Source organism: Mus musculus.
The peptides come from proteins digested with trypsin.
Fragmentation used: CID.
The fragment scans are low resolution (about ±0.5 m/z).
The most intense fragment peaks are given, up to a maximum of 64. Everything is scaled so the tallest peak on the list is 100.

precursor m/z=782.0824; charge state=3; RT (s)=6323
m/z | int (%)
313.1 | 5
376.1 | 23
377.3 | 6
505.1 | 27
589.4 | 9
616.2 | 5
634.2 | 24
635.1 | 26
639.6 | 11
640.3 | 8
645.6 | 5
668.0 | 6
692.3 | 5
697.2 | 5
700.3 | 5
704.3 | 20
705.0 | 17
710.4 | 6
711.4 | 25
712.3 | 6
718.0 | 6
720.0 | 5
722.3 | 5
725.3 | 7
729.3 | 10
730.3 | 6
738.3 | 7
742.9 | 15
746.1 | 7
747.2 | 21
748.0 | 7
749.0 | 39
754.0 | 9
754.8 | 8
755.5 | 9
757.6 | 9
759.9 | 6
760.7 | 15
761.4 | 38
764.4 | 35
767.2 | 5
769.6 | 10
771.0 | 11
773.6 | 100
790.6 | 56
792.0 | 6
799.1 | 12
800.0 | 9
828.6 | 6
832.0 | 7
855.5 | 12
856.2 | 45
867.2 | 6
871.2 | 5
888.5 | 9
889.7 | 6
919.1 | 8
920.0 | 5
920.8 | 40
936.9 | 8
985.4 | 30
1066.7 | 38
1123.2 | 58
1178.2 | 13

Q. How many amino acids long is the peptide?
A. Number of residues: 16.

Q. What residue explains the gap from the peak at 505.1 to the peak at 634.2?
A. The difference is 129.1, which corresponds to glutamate (E), residue mass 129.0.

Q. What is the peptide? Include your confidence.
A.
  (tmt)-DEYDALQITFTALEEK(tmt), probability 0.99

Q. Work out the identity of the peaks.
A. 376.1 y1; 505.1 y2; 634.2 y3; 747.2 y4; 1066.7 y7; 705.0 y10^2+; 761.4 y11^2+; 589.4 b8^2+; 639.6 b9^2+; 764.4 b11^2+; 799.1 b12^2+; 856.2 b13^2+; 920.8 b14^2+; 985.4 b15^2+; 616.2 y3-H2O; 729.3 y4-H2O; 704.3 b10-H2O^2+; 790.6 b12-H2O^2+; 377.3 y1 13C; 748.0 y4 13C

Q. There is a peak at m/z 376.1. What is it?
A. The identity of the m/z 376.1 peak is y1: the last residue (K), charge 1+.

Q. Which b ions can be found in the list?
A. b8, b9, b11, b12, b13, b14 and b15.

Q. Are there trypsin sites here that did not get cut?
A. Zero.